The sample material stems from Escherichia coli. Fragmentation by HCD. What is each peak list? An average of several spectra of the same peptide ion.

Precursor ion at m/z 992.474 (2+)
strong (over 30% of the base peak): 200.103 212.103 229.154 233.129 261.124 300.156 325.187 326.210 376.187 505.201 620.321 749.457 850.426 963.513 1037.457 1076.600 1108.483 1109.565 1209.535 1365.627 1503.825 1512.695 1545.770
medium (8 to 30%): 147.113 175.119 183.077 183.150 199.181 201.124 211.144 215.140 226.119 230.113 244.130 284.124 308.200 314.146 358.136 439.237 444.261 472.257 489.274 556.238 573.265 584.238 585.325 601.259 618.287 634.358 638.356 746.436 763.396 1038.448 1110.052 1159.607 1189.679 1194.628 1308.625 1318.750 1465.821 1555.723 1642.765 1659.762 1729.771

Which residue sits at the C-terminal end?
Residue: arginine (R).

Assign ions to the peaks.
175.119: y1 | 212.103: b2 | 230.113: internal-TAG | 325.187: b3 | 444.261: a4 | 472.257: b4 | 620.321: y5 | 1037.457: y9 | 1038.448: y9 isotope | 1108.483: y10 | 1209.535: y11 | 1365.627: y13 | 1512.695: y14 | 1659.762: y15

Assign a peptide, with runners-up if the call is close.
{"PNLFFGVTAGNMDSMINR": "almost certain, 99%"}